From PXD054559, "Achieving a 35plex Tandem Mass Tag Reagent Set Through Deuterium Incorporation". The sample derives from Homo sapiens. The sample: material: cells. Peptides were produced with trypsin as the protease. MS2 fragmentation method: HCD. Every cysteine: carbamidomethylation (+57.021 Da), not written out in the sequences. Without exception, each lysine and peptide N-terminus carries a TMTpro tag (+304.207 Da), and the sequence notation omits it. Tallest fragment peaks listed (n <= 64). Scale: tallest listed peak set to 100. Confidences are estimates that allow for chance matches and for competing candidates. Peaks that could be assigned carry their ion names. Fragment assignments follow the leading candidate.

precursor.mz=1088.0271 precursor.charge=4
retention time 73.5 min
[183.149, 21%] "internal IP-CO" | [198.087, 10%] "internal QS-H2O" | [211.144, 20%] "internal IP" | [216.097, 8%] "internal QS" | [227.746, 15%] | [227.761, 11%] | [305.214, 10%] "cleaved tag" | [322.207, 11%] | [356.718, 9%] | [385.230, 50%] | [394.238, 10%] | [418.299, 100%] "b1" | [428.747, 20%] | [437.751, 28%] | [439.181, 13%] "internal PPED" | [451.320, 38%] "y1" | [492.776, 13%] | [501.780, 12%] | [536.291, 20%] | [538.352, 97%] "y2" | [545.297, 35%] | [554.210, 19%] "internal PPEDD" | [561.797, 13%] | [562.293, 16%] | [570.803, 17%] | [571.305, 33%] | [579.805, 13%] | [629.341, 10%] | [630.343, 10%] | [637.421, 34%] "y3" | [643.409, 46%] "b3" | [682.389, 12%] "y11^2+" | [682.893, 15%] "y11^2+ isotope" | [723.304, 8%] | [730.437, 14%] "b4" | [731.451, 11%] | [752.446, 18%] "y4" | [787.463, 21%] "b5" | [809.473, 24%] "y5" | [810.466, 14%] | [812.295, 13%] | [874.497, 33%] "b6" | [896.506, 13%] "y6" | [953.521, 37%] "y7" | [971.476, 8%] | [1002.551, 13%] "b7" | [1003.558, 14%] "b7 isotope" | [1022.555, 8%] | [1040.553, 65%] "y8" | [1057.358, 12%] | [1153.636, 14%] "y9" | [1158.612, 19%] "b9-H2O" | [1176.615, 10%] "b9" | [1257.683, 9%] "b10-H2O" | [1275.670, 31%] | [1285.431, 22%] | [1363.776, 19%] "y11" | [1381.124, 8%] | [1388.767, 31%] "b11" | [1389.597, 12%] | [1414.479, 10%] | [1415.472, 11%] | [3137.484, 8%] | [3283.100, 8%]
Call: LPQSGSQSSVIPSPPEDDEEEDNDEPLLSGSGDVSK
Match probability: 99%
Other possibilities: none found
Chemical formula: C170[13C]14H292N42[15N]4O74; Share of listed intensity explained: 60%; Backbone bonds with an ion: 18 of 35; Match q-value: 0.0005; Protein match: Rab GTPase-activating protein 1 (RABGAP1, Q9Y3P9); Residues: 496-531; Species: Homo sapiens